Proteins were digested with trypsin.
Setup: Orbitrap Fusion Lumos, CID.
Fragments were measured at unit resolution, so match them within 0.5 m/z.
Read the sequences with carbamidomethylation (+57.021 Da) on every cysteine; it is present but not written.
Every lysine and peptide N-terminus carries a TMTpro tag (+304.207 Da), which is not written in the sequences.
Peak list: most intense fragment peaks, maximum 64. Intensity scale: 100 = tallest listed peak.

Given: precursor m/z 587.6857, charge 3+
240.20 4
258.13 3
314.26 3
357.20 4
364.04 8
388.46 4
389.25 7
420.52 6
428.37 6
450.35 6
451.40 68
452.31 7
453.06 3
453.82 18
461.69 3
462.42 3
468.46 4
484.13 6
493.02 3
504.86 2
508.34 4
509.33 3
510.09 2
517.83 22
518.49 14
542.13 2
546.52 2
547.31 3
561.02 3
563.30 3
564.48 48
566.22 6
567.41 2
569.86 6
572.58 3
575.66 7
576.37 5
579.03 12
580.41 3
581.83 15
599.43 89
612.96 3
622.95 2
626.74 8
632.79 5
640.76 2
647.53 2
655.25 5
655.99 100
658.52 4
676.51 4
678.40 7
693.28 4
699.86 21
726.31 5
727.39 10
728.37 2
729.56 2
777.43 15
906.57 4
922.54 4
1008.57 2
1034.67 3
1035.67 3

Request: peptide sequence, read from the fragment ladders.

The precursor ion at m/z 587.6857 carries charge 3+, so its neutral mass is 1760.035 Da.

y series, reading in from the C-terminus, initial value water plus a proton (19.018):
y1 451.40: +432.38 = K(+304.21)
y2 564.48: +113.08 = L/I
y3 727.39: +162.91 = Y
What remains between the final y ion and the whole peptide (MH+)? 1033.65 = residues left unassigned

We read the b series from the N-terminus, starting from a proton (1.007):
b ion 678.40: +677.39 = residues left unassigned
b ion 777.43: +99.03 = V
b ion 906.57: +129.14 = E
b ion 1034.67: +128.10 = Q
End of the b ladder to MH+ - H2O: 708.36 = residues left unassigned

Result: (677.39 Da)VEQYLK, incomplete where a mass is shown. Any L could be I.

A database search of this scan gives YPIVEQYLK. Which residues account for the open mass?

[TMTpro]-YPI accounts for the 677.39 gap (calc. 677.407).
Total: 1760.037 Da calculated, 1760.035 Da from the precursor.

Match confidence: 99%
What each peak is:
428.37 y4 2+
451.40 y1
452.31 y1 M+1
453.82 b5 2+
517.83 b6 2+
564.48 y2
581.83 parent-H2O 3+
655.99 b8 2+
678.40 b3
727.39 y3
728.37 y3 M+1
777.43 b4
906.57 b5
1034.67 b6
1035.67 b6 M+1